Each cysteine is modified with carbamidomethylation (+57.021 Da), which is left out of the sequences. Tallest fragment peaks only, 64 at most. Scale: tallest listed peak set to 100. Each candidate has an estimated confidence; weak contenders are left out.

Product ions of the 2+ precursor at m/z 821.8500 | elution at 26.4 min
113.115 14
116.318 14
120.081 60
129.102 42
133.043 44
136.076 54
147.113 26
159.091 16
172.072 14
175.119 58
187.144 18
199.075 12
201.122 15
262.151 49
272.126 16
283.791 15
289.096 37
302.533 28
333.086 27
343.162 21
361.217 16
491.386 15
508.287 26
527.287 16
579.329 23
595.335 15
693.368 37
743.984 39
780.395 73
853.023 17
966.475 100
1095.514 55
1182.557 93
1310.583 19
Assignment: GDCQSEWSNAFVSR - 99%
Mass error: +0.8 ppm
Explained intensity: 64%
Cleavages seen: 11 of 13
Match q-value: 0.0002
Protein match: Photosensitized INA-labeled protein PHIL1 (BN1205_076060, A0A0F7V159)
Organism: Toxoplasma gondii
Observed mass: 1641.685 Da
Residues whose order the peaks leave open: G1-C3
Assigned peaks: 175.119 y1 | 262.151 y2 | 361.217 y3 | 508.287 y4 | 579.329 y5 | 693.368 y6 | 780.395 y7 | 966.475 y8 | 1095.514 y9 | 1182.557 y10 | 333.086 b3 | 289.096 int. CQ | 120.081 imm F | 133.043 imm C(cam) | 159.091 imm W

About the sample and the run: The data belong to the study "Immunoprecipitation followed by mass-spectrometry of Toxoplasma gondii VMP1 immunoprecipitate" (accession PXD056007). Material from Toxoplasma gondii RH was analysed. Digested with trypsin. Peptides were fragmented with HCD and the spectra were recorded on Q Exactive HF.